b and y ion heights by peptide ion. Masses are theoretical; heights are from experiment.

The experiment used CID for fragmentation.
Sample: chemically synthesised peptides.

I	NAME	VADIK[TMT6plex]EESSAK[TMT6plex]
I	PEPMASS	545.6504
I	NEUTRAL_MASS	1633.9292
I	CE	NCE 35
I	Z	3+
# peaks
171.113	10 [b2]
267.676	50 [y3++]
286.140	80 [b3]
311.192	30 [y4++]
375.713	60 [y5++]
376.276	560 [y1]
378.744	100 [b5++]
399.224	60 [b4]
440.235	60 [y6++]
443.266	170 [b6++]
447.313	350 [y2]
507.787	1000 [b7++]
534.345	920 [y3]
551.303	20 [b8++]
594.819	90 [b9++]
618.864	290 [y7++]
621.377	960 [y4]
630.338	220 [b10++]
675.406	150 [y8++]
732.919	70 [y9++]
750.419	110 [y5]
756.482	50 [b5]
768.438	30 [y10++]
879.462	60 [y6]
885.524	40 [b6]

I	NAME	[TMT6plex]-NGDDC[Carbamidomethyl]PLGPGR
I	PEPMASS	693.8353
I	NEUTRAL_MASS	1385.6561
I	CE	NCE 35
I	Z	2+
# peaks
329.193	20 [y3]
344.213	40 [b1]
386.215	30 [y4]
401.235	20 [b2]
499.299	50 [y5]
516.262	470 [b3]
522.232	10 [y10++]
596.352	140 [y6]
631.289	940 [b4]
756.382	1000 [y7]
791.319	80 [b5]
871.409	360 [y8]
888.372	30 [b6]
986.436	10 [y9]
1001.456	110 [b7]
1043.458	100 [y10]
1058.477	110 [b8]
1212.552	30 [b10]

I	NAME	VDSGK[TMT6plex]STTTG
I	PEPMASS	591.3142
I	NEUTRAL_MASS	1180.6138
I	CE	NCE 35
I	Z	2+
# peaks
177.087	30 [y2]
278.135	70 [y3]
302.135	30 [b3]
379.182	70 [y4]
402.227	60 [b6++]
412.240	60 [y6++]
440.750	50 [y7++]
452.750	140 [b7++]
466.214	250 [y5]
484.267	1000 [y8++]
503.274	750 [b8++]
541.780	330 [y9++]
553.798	850 [b9++]
716.414	270 [b5]
803.446	160 [b6]
823.472	30 [y6]
880.494	30 [y7]
904.494	430 [b7]
967.526	50 [y8]
1005.541	230 [b8]

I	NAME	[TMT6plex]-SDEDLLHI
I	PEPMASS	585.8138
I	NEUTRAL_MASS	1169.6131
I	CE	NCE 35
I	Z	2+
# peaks
269.161	250 [y2]
382.245	40 [y3]
432.229	60 [b2]
495.329	100 [y4]
520.267	990 [b7++]
561.272	20 [b3]
610.356	10 [y5]
676.299	230 [b4]
739.398	40 [y6]
789.383	200 [b5]
902.467	1000 [b6]

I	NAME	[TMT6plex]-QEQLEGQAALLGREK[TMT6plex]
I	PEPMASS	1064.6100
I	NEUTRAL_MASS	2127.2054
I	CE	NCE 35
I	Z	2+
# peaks
358.229	140 [b1]
376.276	130 [y1]
487.271	320 [b2]
505.318	100 [y2]
543.845	20 [y8++]
607.875	10 [y9++]
615.330	420 [b3]
636.385	90 [y10++]
661.419	50 [y3]
700.907	170 [y11++]
718.441	350 [y4]
728.414	340 [b4]
757.449	50 [y12++]
812.454	260 [b13++]
821.478	270 [y13++]
831.525	390 [y5]
857.457	760 [b5]
876.976	290 [b14++]
885.999	360 [y14++]
914.478	130 [b6]
944.609	280 [y6]
1015.646	340 [y7]
1042.537	360 [b7]
1086.683	250 [y8]
1113.574	270 [b8]
1184.611	330 [b9]
1214.742	100 [y9]
1271.763	1000 [y10]
1297.695	270 [b10]
1400.806	290 [y11]
1410.779	220 [b11]
1467.800	30 [b12]
1513.890	190 [y12]
1623.902	120 [b13]
1641.948	240 [y13]
1752.944	140 [b14]
1770.991	240 [y14]